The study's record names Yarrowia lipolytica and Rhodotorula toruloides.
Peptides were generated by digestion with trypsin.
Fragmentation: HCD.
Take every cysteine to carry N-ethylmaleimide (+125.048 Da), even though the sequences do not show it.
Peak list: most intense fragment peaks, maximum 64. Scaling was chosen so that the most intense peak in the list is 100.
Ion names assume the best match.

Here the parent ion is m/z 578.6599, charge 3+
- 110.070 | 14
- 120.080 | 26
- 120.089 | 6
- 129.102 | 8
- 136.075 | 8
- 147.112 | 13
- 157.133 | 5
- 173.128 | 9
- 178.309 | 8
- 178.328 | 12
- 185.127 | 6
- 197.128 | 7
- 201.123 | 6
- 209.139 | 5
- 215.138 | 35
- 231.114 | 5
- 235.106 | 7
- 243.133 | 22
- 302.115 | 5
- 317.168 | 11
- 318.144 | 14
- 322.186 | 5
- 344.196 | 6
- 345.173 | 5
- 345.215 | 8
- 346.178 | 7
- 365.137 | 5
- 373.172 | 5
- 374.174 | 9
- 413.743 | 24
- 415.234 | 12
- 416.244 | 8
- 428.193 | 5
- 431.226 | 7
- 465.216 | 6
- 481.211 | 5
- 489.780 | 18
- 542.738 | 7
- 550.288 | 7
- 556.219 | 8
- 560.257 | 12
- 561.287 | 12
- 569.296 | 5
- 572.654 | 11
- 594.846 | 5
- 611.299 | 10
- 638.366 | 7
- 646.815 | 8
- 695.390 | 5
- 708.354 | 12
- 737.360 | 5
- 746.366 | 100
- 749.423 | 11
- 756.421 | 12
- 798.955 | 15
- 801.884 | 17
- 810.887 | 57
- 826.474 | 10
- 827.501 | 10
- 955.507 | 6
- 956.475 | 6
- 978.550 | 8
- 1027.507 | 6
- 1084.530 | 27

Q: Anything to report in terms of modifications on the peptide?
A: No, none to report.

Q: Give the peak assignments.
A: 147.112 = y1 +K | 345.215 = y3 +PT | 756.421 = y7 | 749.423 = y13++ | 798.955 = y14++ +V | 416.244 = b7++ | 978.550 = b8 +F | 489.780 = b8++ | 594.846 = b10++ +PL | 638.366 = b11++ +S | 695.390 = b12++ +N | 129.102 = y1-H2O | 209.139 = a2 | 572.654 = p-H2O+++ | 344.196 = int(VFP) | 110.070 = Imm-H | 120.080 = Imm-F

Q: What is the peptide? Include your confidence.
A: HVERPIVFPLSNPTK
Assignment confidence: 0.99
Could also be: nothing close

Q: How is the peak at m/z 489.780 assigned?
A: Peak m/z 489.780 -> b8++: the first 8 residues (HVERPIVF), charge 2+.

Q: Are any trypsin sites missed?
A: Missed sites: 0.